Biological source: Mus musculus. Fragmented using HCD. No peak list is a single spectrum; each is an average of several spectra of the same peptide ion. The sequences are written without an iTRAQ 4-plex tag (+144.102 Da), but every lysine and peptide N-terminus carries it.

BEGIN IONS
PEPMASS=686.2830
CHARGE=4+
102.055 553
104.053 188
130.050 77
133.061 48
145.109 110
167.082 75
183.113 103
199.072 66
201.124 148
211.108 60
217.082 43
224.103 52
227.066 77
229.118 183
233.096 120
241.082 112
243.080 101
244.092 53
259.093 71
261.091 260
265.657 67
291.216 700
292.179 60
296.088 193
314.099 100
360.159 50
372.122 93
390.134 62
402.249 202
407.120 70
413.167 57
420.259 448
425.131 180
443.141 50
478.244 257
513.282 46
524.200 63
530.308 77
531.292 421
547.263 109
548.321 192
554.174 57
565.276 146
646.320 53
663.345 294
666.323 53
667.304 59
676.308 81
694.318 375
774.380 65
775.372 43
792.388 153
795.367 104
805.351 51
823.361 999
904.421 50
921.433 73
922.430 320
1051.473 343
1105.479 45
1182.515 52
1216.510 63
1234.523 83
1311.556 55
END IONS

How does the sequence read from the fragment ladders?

For precursor m/z 686.2830 and charge 4+: neutral mass 2741.103 Da.

The y ladder begins at 19.018 (water plus a proton) and is read from the C-terminus:
y1 291.216: +272.198 = K(+144.10)
y2 420.259: +129.043 = E
y3 548.321: +128.062 = Q
y4 663.345: +115.024 = D
y5 792.388: +129.043 = E
y6 921.433: +129.045 = E
The last y ion falls 1820.68 short of MH+, which corresponds to a gap that this step does not resolve

In the b series, reading runs from the N-terminus and begins at a proton (1.007):
b1 292.179: +291.172 = F with the terminal +144.10
b? 478.244: +186.065 = a gap that may be W, or A + D, or E + G (this step gives no order)
b? 565.276: +87.032 = S
b? 694.318: +129.042 = E
b? 823.361: +129.043 = E
b? 922.430: +99.069 = V
b? 1051.473: +129.043 = E
b? 1182.515: +131.042 = M
b? 1311.556: +129.041 = E

Given the precursor mass, the b ion at 1311.556 and the y ion at 921.433 break bonds that are 510.13 apart: a gap that this step does not resolve

The steps fix F[186.065 Da]SEEVEME[510.13 Da]EEDQEK, where a mass stands for residues that they leave open.

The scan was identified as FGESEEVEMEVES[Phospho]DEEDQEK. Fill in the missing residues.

186.065: GE, 186.064 by calculation
510.13: VES[Phospho]D, 510.136 by calculation
Whole peptide: calculated 2741.103 Da, measured 2741.103.

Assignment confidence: 99%
Peak labels:
102.055: imm. E
104.053: imm. M
145.109: tag ion
199.072: int(ES-H2O)
201.124: int(EV-CO)
211.108: int(EV-H2O)
217.082: int(ES)
229.118: int(EV)
233.096: int(EM-CO)
241.082: int(EE-H2O)
243.080: int(EM-H2O)
244.092: int(DQ)
259.093: int(EE)
261.091: int(EM)
265.657: y3-H2O++
291.216: y1+
292.179: b1+
360.159: int(VEM)
372.122: int(EME-H2O)
390.134: int(EME)
402.249: y2-H2O+
420.259: y2+
478.244: b3+
530.308: y3-H2O+
531.292: y3-NH3+
547.263: b4-H2O+
548.321: y3+
565.276: b4+
646.320: y4-NH3+
663.345: y4+
666.323: a5+
667.304: y10-H3PO4++
676.308: b5-H2O+
694.318: b5+
774.380: y5-H2O+
775.372: y5-H2O+ isotope
792.388: y5+
795.367: a6+
805.351: b6-H2O+
823.361: b6+
904.421: b7-H2O+
921.433: y6+
922.430: b7+
1051.473: b8+
1105.479: y8-H3PO4+
1182.515: b9+
1234.523: y9-H3PO4+
1311.556: b10+